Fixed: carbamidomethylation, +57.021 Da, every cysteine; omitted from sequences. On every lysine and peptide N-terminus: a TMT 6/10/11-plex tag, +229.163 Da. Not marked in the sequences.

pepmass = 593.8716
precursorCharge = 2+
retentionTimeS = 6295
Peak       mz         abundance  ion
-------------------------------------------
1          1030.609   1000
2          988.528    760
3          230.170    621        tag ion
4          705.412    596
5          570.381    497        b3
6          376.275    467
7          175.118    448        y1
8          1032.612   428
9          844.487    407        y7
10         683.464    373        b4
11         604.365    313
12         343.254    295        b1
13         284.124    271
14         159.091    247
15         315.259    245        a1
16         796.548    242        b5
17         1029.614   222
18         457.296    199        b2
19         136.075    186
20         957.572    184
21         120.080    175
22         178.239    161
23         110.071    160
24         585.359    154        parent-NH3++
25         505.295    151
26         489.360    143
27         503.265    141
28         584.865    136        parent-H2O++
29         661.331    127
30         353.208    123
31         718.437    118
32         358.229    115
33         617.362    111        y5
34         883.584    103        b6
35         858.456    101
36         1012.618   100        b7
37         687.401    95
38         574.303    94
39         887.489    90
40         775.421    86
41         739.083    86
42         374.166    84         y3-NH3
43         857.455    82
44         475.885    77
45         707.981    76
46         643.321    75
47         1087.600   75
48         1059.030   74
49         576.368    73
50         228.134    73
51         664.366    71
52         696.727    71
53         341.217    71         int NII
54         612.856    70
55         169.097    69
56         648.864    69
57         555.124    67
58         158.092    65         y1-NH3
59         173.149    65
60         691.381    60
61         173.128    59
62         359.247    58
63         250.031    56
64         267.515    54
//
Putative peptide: INIILSER
Certainty: near certain
Competing matches: none close
Mods: only the fixed ones | Monoisotopic mass: 1185.7284 Da | Precursor error: +0.2 ppm | Share of listed intensity explained: 34% | Cleavages seen: 7 of 7 | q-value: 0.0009 | Organism: Felis catus | Measured neutral mass: 1185.729 Da

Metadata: The sample originates from Felis catus. Experimental condition: material: kidney medulla. The protease here was trypsin. Mass spectrometer used: Orbitrap Fusion Lumos.